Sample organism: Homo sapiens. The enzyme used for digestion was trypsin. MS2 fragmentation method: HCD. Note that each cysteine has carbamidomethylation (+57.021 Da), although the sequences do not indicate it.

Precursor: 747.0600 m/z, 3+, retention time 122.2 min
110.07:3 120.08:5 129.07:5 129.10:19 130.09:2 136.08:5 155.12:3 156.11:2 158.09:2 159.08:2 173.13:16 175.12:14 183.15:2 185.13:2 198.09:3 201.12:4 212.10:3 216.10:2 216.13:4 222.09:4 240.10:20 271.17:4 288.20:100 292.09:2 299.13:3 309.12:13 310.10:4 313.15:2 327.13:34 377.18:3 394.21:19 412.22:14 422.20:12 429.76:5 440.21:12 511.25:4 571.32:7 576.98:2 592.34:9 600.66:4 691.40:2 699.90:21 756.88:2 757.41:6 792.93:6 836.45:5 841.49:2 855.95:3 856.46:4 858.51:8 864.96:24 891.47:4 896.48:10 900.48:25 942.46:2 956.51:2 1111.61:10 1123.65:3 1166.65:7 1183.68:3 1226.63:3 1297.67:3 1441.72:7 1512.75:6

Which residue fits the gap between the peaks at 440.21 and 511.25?
The gap is 71.04, which matches alanine (A), residue mass 71.04.

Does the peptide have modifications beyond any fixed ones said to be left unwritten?
Yes, cyclisation to pyroglutamate on the N-terminus.

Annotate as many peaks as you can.
internal-AG (129.07), y1-17 (158.09), internal-SA (159.08), internal-SI-28 (173.13), y1 (175.12), internal-IA (185.13), internal-QS-18 (198.09), internal-SI (201.12), a2 (212.10), internal-QS (216.10), internal-SK (216.13), b2-18 (222.09), b2 (240.10), y2-17 (271.17), y2 (288.20), a3 (299.13), b3-18 (309.12), b3-17 (310.10), b3 (327.13), a4 (412.22), b4-18 (422.20), y7^2 (429.76), b4 (440.21), b5 (511.25), y10^2 (592.34), y12^2 (699.90), y13^2 (757.41), y14^2 (792.93), y15^2 (836.45), y7-17 (841.49), y16-18^2 (855.95), y16-17^2 (856.46), y7 (858.51), y16^2 (864.96), y17-18^2 (891.47), y17^2 (900.48), y8-17 (956.51), y10-17 (1166.65), y10 (1183.68)

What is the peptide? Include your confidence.
1. (pyro)-QQSIAGSADSKPIDVSRLDLR | 99%